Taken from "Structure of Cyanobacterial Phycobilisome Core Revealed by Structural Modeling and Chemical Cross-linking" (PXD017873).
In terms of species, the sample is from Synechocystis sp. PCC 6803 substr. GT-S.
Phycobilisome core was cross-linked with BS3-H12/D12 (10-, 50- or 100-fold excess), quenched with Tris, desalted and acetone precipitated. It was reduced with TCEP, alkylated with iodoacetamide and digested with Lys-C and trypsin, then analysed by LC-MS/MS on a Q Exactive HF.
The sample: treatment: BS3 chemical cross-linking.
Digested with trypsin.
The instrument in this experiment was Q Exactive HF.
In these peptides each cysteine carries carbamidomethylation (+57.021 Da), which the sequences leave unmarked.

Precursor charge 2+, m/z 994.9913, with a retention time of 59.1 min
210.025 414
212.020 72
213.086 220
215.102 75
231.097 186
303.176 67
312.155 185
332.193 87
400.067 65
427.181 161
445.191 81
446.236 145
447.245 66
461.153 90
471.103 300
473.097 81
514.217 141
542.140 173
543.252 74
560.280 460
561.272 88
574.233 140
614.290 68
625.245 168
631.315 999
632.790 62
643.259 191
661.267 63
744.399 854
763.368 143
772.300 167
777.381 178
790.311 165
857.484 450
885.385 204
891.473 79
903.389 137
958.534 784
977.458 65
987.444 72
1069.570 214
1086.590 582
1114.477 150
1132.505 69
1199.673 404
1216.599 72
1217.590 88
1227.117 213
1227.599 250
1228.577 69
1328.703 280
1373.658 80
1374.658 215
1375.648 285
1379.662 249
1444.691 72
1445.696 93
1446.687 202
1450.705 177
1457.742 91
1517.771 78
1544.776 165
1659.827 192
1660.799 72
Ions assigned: 332.193: y3 +NAK, 446.236: y4 +N, 560.280: y5 +N, 631.315: y6 +A, 744.399: y7 +L, 857.484: y8 +L, 958.534: y9 +T, 1086.590: y10 +Q, 1199.673: y11 +L, 1328.703: y12 +E, 1457.742: y13 +E, 1544.776: y14 +S, 1659.827: y15 +D, 231.097: b2 +ET, 445.191: b4 +VD, 661.267: b6 +SE, 790.311: b7 +E, 903.389: b8 +L, 1132.505: b10 +QT, 543.252: y5-NH3, 614.290: y6-NH3, 1069.570: y10-NH3, 213.086: b2-H2O, 312.155: b3-H2O, 427.181: b4-H2O, 514.217: b5-H2O, 643.259: b6-H2O, 772.300: b7-H2O, 885.385: b8-H2O, 1114.477: b10-H2O, 215.102: VD internal, 461.153: DSEE internal
Rank 1: ETVDSEELQTLLANNNAK
Chance of being right: 99%
PTMs: none; Calculated monoisotopic mass: 1987.9698 Da; Bond coverage: 14 of 17; Species: Synechocystis sp.; Order not shown by the fragments: E1-T2, N16-K18